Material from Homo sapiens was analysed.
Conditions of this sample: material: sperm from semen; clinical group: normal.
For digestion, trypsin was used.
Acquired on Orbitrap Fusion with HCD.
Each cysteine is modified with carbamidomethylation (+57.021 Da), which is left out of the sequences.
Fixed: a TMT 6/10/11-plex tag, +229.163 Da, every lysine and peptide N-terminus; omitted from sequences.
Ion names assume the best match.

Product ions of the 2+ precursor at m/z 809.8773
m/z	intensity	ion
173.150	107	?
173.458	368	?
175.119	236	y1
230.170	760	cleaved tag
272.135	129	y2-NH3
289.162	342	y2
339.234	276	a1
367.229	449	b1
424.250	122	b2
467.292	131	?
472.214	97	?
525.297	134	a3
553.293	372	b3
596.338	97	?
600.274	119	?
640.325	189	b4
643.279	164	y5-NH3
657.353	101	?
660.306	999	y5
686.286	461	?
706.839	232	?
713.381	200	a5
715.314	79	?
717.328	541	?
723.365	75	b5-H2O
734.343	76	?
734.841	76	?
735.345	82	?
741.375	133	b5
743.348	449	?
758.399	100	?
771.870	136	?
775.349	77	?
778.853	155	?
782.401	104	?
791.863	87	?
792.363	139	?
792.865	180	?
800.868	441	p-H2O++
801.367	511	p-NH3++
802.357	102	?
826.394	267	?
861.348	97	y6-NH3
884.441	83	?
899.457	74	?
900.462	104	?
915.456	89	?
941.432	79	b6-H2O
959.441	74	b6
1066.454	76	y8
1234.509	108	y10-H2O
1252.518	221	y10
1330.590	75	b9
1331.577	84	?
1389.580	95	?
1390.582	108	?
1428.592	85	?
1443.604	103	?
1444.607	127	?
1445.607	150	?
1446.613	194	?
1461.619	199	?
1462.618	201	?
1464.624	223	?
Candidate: HGESTW(diox)NQENR
Certainty: probable, 90%
Also possible: none found
Formula: C63[13C]4H100N21[15N]O25
Error: +4.1 ppm
Share of listed intensity explained: 50%
Cleavages seen: 8 of 10
Taxon: Homo sapiens
Measured neutral mass: 1617.740 Da